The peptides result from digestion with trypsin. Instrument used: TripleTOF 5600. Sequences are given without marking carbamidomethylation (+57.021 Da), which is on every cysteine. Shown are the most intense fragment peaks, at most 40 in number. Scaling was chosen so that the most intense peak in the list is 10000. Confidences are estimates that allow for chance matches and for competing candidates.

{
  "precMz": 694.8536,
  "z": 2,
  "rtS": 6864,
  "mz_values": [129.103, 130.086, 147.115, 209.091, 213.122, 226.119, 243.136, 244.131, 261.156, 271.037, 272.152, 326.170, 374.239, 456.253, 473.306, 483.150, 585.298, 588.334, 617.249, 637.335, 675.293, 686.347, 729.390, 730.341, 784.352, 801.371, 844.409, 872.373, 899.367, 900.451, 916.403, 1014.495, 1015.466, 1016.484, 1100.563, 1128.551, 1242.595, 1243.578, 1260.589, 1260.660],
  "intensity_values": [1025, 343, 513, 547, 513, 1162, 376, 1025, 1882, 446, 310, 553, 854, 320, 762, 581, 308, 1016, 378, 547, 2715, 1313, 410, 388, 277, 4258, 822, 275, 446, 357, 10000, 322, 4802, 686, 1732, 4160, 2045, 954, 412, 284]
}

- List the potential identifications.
  DALRETDDVLNK
Match confidence: secure, 99%
Alternatives: none

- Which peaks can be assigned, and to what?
  147.115 [y1 +K] | 261.156 [y2 +N] | 374.239 [y3 +L] | 473.306 [y4 +V] | 588.334 [y5 +D] | 637.335 [y11^2] | 456.253 [b4] | 585.298 [b5 +E] | 686.347 [b6 +T] | 801.371 [b7 +D] | 916.403 [b8 +D] | 1015.466 [b9 +V] | 1128.551 [b10 +L] | 1242.595 [b11 +N] | 129.103 [y1-H2O] | 130.086 [y1-NH3] | 244.131 [y2-NH3] | 784.352 [b7-NH3] | 899.367 [b8-NH3] | 1100.563 [a10]

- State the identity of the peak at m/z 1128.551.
  The ion b10 gives the peak at m/z 1128.551; it corresponds to the first 10 residues (DALRETDDVL), charge 1+.

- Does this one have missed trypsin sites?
  The sequence shows 1: after R4.

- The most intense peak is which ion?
  The peak at m/z 916.403 is the ion b8, which here means the first 8 residues (DALRETDD), charge 1+.

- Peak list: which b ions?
  b4, b5, b6, b7, b8, b9, b10 and b11.